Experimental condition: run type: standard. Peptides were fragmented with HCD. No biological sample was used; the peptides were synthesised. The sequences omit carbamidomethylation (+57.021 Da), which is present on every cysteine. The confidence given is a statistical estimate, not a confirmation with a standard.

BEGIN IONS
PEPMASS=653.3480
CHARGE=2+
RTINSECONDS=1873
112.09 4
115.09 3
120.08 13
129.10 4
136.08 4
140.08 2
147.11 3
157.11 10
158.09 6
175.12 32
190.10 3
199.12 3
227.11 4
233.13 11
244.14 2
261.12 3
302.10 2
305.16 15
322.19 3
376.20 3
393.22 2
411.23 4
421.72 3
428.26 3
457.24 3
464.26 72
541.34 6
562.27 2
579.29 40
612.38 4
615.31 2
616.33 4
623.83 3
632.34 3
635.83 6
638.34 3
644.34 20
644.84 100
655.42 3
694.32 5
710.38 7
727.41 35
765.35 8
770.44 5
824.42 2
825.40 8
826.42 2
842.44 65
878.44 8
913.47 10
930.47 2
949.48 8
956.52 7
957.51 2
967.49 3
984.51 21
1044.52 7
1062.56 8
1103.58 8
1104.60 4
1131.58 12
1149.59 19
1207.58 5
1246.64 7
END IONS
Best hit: RSLALADDAAFR
Estimated confidence: 99%
Modified residues: none
Formula: C56H92N18O18
Monoisotopic mass: 1304.6837 Da
Bonds covered: 11 of 11
Explained peaks: Imm-R-NH3 (112.09); Imm-F (120.08); y1-H2O (157.11); y1-NH3 (158.09); y1 (175.12); b2-NH3 (227.11); b2 (244.14); int. ADD (302.10); y2-NH3 (305.16); y2 (322.19); y3-NH3 (376.20); y3 (393.22); b8 2+ (421.72); b4 (428.26); b9 2+ (457.24); y4 (464.26); b5 (541.34); y5-NH3 (562.27); y5 (579.29); b6 (612.38); precursor-H2O 2+ (644.34); precursor-NH3 2+ (644.84); y6 (694.32); b7-NH3 (710.38); b7 (727.41); y7 (765.35); b8-H2O (824.42); b8-NH3 (825.40); b8 (842.44); y8 (878.44); b9 (913.47); y9 (949.48); a10 (956.52); b10-NH3 (967.49); b10 (984.51); y10 (1062.56); a11 (1103.58); b11 (1131.58); y11 (1149.59)